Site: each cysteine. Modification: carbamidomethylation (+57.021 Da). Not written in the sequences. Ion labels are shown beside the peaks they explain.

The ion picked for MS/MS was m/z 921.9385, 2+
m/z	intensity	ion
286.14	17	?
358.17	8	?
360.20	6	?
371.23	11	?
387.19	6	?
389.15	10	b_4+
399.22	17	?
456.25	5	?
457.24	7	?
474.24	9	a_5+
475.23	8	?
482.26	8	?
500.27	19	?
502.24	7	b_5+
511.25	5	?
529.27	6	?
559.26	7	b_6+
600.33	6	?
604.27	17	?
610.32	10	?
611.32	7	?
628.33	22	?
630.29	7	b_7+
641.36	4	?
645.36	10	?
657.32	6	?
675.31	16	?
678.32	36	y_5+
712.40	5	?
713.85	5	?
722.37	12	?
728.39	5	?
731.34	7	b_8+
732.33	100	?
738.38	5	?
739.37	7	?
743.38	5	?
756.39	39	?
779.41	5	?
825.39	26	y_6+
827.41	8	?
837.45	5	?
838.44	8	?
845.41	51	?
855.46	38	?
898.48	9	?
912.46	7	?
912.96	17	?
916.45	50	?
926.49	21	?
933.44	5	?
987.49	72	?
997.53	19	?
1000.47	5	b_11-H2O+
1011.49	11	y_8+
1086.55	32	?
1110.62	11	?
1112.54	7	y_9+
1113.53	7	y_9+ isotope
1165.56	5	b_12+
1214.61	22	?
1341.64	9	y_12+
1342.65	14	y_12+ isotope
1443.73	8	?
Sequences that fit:
  MGAEIGATTSVFPYNER (confidence 90%)
Formula: C80H123N21O27S; Matched intensity: 17%; Backbone bonds with an ion: 8 of 16; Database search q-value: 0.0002; Measured neutral mass: 1841.862 Da; Peptide ends: one end was not made by the enzyme; Order not fixed by the main ion series: M1-E4, S10-V11, P13-R17

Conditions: Material from Adineta vaga was analysed. Sample details: material: whole animal soluble protein extract. Digestion protease: trypsin. Spectrometer: timsTOF Pro.